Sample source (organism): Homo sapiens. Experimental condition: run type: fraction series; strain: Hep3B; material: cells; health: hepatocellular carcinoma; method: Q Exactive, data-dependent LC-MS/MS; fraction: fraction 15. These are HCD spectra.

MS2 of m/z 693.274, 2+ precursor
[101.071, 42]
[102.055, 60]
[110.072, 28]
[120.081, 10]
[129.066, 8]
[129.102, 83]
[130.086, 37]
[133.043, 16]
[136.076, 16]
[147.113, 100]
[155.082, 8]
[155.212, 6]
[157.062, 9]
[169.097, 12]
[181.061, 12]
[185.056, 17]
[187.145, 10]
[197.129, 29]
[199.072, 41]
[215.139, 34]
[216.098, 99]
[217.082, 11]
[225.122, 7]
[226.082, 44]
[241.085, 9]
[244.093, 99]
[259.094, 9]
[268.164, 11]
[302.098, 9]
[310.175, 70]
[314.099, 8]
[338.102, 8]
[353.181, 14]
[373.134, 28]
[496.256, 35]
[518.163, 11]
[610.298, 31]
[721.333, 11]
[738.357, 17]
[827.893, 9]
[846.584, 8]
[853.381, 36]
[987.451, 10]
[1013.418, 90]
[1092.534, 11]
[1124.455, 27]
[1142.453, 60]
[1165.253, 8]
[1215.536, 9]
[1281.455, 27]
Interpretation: NEEC(cam)DQNWYK
Confidence: very high, 99%
Modified residues: carbamidomethylation on C4; Monoisotopic mass: 1384.5354 Da; Explained intensity: 73%; Organism: Homo sapiens; Residues whose order the peaks leave open: N1-E2
Fragment matches:
147.113	y1
310.175	y2
496.256	y3
610.298	y4
738.357	y5
853.381	y6
1013.418	y7
1142.453	y8
244.093	b2
373.134	b3
129.102	y1-H2O
130.086	y1-NH3
721.333	y5-NH3
1124.455	y8-H2O
226.082	b2-H2O
216.098	a2
259.094	EE internal
518.163	C(cam)DQN internal
101.071	imm(Q)
102.055	imm(E)
133.043	imm(C(cam))
136.076	imm(Y)